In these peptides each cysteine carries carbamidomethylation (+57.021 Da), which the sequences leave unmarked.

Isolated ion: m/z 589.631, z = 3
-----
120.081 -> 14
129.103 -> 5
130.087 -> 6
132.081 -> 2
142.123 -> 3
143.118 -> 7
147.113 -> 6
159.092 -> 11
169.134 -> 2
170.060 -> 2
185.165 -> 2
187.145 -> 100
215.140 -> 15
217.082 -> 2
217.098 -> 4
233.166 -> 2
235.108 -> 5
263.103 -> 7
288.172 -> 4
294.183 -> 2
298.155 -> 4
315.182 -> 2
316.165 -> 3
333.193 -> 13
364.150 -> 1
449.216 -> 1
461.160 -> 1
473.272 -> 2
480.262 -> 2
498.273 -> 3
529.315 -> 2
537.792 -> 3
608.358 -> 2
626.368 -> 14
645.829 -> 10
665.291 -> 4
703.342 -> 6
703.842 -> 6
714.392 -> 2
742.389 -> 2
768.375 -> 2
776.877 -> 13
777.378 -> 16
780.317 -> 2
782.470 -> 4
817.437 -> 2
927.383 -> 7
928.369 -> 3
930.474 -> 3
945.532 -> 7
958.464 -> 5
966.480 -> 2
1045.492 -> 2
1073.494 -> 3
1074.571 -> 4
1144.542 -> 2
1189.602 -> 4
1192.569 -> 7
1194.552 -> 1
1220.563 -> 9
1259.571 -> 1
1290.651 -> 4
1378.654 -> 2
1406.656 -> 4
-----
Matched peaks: {"147.11": "y1", "333.19": "y2", "529.32": "y4", "626.37": "y5", "782.47": "y6", "945.53": "y7", "473.27": "y7^2", "1074.57": "y8", "537.79": "y8^2", "1189.60": "y9", "1290.65": "y10", "645.83": "y10^2", "703.34": "y11^2", "776.88": "y12^2", "215.14": "b2", "129.10": "y1-18", "130.09": "y1-17", "315.18": "y2-18", "316.17": "y2-17", "1220.56": "b10-18", "187.15": "a2", "217.08": "DT internal", "235.11": "FD-28 internal", "263.10": "FD internal", "294.18": "PPV internal", "364.15": "FDT internal", "449.22": "EYR internal", "480.26": "PPVW internal", "120.08": "immonium F", "159.09": "immonium W", "703.84": "y11^2 M+1", "777.38": "y12^2 M+1"}
First choice: TLFDTDEYRPPVWK (high)
Modifications: none
Matched intensity: 76%
Protein's organism: Homo sapiens
Precursor neutral mass: 1765.871 Da
Residues the ladder does not order: T1-L2, P11-V12

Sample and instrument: Sample species: Homo sapiens. Ions fragmented via HCD.